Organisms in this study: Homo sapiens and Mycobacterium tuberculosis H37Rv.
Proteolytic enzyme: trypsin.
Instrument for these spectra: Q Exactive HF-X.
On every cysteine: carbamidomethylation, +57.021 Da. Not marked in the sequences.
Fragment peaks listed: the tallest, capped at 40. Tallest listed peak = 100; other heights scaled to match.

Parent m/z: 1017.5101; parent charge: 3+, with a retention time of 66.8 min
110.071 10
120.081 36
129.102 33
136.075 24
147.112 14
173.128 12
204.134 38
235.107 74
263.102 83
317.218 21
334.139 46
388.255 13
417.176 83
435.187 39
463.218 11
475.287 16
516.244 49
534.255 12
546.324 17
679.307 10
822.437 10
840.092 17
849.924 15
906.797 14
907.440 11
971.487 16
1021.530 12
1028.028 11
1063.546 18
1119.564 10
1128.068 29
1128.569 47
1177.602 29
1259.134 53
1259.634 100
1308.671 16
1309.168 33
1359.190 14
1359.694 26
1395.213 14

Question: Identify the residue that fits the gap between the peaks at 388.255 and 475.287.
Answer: Subtraction gives 87.032, which matches the residue mass of serine (S) (87.032).

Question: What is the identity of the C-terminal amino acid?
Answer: That is lysine (K).

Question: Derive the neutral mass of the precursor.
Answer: The m/z less the proton mass (1.00728), all multiplied by 3, is 3049.508 Da.

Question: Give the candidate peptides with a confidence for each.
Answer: DFATVYVEAIKDSGRDYVAQFEASALGK
Confidence: 0.99
Next best: none close

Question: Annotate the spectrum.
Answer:
147.112  y1+
204.134  y2+
317.218  y3+
388.255  y4+
475.287  y5+
546.324  y6+
822.437  y8+
1021.530  y10+
849.924  y16++
907.440  y17++
971.487  y18++
1028.028  y19++
1063.546  y20++
1128.068  y21++
1177.602  y22++
1259.134  y23++
1308.671  y24++
1359.190  y25++
263.102  b2+
334.139  b3+
435.187  b4+
534.255  b5+
129.102  y1-H2O+
1119.564  y21-NH3++
417.176  b4-H2O+
516.244  b5-H2O+
679.307  b6-H2O+
235.107  a2+
463.218  int(YVEA)
120.081  imm. F
136.075  imm. Y
1128.569  y21++ isotope
1259.634  y23++ isotope
1309.168  y24++ isotope
1359.694  y25++ isotope

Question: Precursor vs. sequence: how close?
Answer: The error is +1.7 ppm relative to the theoretical m/z of 1017.5084.

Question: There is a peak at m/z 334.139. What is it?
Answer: Identity of m/z 334.139: b3+ - the first 3 residues (DFA), charge 1+.

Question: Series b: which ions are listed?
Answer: b2, b3, b4 and b5.